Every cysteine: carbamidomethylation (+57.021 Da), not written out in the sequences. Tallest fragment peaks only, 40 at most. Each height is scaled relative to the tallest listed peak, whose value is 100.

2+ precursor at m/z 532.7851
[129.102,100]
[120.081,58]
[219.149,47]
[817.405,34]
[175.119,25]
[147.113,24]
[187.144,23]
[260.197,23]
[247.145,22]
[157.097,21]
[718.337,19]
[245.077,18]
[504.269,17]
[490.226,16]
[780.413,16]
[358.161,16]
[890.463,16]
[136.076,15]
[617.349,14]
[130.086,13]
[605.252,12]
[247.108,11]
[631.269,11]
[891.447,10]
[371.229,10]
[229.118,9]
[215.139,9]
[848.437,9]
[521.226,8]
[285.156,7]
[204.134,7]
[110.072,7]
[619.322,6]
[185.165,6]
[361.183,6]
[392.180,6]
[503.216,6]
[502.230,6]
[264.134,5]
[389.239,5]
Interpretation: GVQYLN[+0.9840]EIK
Estimated confidence: 99%
Not ruled out: none
Mods: deamidation on N6
Calculated monoisotopic mass: 1063.5550 Da
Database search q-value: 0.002
Measured neutral mass: 1063.556 Da
Residues the ladder does not order: G1-V2
Peak assignments: 147.113 (y1), 260.197 (y2), 389.239 (y3), 504.269 (y4), 617.349 (y5), 780.413 (y6), 157.097 (b2), 285.156 (b3), 130.086 (y1-NH3), 371.229 (y3-H2O), 890.463 (y7-H2O), 891.447 (y7-NH3), 129.102 (a2), 229.118 (internal LN[+0.9840]), 245.077 (internal N[+0.9840]E), 358.161 (internal LN[+0.9840]E), 392.180 (internal YLN[+0.9840]), 521.226 (internal YLN[+0.9840]E), 136.076 (immonium Y)

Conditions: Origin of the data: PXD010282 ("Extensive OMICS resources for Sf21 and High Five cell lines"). The study covers Spodoptera frugiperda and Trichoplusia ni. Recorded for this sample: strain: Sf21; material: cells; extract: tryptic peptides, high pH reversed-phase prefractionated; method: MaxQuant Andromeda peak list, HCD FTMS. For digestion, trypsin was used. Where isotope peaks gave a fragment's charge, it was converted to its singly charged m/z.